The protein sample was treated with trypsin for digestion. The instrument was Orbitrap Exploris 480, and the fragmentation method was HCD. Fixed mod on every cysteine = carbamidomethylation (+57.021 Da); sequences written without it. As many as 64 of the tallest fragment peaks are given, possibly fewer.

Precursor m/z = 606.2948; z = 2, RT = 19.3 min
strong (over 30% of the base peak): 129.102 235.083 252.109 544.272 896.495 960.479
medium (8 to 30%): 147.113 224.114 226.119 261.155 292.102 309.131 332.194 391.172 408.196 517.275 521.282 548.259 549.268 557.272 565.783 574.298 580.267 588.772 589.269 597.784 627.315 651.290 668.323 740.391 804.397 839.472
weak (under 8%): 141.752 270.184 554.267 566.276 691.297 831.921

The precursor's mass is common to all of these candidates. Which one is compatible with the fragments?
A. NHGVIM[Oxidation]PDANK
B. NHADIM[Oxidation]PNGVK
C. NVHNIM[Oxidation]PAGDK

Result: A, NHGVIM[Oxidation]PDANK.

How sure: 0.99
What each peak is: y1-H2O at 129.102, y1 at 147.113, a2 at 224.114, b2-NH3 at 235.083, b2 at 252.109, y2 at 261.155, internal GVI at 270.184, b3-NH3 at 292.102, b3 at 309.131, y3 at 332.194, b4-NH3 at 391.172, b4 at 408.196, y10-CH4SO(2+) at 517.275, b5 at 521.282, y5 at 544.272, y10(2+) at 549.268, parent-CH4SO(2+) at 574.298, parent-NH3(2+) at 597.784, b6-NH3 at 651.290, b6 at 668.323, y7-CH4SO at 740.391, y7 at 804.397, y9 at 960.479